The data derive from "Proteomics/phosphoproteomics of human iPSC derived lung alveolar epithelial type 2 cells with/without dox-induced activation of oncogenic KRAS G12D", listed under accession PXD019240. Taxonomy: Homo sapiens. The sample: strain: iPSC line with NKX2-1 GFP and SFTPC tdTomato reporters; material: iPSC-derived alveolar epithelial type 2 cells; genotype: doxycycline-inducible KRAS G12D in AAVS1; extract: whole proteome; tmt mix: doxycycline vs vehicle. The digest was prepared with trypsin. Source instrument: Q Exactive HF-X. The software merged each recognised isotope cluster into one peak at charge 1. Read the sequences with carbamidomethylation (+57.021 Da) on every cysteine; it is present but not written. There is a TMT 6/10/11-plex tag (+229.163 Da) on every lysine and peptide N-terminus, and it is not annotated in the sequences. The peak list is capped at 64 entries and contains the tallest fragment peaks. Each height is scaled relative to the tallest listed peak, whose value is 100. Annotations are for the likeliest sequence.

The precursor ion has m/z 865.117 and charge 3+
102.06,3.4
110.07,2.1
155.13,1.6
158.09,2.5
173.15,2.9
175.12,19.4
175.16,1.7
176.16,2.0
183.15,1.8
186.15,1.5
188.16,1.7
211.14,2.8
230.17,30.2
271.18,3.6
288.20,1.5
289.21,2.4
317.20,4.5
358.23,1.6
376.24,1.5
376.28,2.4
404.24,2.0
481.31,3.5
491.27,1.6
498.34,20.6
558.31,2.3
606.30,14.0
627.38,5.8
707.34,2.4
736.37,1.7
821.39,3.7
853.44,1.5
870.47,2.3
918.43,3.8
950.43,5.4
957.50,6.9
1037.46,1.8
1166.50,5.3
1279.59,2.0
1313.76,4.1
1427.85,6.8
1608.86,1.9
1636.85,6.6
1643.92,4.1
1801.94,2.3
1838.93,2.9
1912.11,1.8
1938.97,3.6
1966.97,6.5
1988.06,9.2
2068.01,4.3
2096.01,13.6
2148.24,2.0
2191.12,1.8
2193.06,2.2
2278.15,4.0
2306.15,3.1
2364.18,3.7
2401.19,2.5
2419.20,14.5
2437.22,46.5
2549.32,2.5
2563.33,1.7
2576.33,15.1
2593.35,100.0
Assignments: 175.12 [y1], 288.20 [y2], 498.34 [y4], 627.38 [y5], 870.47 [y7], 957.50 [y8], 1427.85 [y10], 1643.92 [y12], 1988.06 [y15], 317.20 [b1], 404.24 [b2], 491.27 [b3], 606.30 [b4], 707.34 [b5], 821.39 [b6], 950.43 [b7], 1037.46 [b8], 1166.50 [b9], 1279.59 [b10], 1636.85 [b11], 1966.97 [b14], 2096.01 [b15], 2193.06 [b16], 2306.15 [b17], 158.09 [y1-NH3], 271.18 [y2-NH3], 481.31 [y4-NH3], 853.44 [y7-NH3], 289.21 [a1], 376.24 [a2], 1608.86 [a11], 1938.97 [a14], 2068.01 [a15], 2278.15 [a17], 2593.35 [precursor], 183.15 [int. PL-CO], 211.14 [int. PL], 102.06 [imm(E)], 230.17 [intact tag]
Assignment: SSSDTNESEIKSNEEPLLR (0.99)
Modifications: only the fixed ones | Theoretical neutral mass: 2592.3284 Da | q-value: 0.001 | Species: Homo sapiens | Residues whose order the peaks leave open: N13-E14